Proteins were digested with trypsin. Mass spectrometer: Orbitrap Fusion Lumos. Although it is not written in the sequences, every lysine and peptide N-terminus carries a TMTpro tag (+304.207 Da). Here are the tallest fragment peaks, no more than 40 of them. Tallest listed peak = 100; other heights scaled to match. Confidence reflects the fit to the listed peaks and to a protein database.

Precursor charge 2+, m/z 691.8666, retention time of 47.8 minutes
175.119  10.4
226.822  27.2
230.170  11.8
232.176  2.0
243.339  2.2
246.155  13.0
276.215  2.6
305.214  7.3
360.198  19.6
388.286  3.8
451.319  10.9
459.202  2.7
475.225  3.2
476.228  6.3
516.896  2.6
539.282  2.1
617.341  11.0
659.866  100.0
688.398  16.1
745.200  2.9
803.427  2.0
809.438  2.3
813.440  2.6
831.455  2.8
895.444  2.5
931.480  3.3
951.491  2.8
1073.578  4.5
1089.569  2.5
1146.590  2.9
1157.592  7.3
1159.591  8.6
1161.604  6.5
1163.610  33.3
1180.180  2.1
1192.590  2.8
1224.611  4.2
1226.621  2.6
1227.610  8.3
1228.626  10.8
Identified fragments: 175.119: y1 +R, 246.155: y2 +A, 688.398: y6, 803.427: y7 +D, 931.480: y8 +Q, 895.444: b5, 831.455: b5-CH4SO, 1073.578: b7-CH4SO, 659.866: precursor-CH4SO++, 305.214: cleaved tag
Proposed peptide: M(+15.99)QDLSLEAR
Conf.: very likely
Mods: oxidation on M1
Chemical formula: C51[13C]7H100N14[15N]2O20S
Precursor error: -0.7 ppm
Intensity explained: 43%
Residues whose order the peaks leave open: L4-S5, L6-E7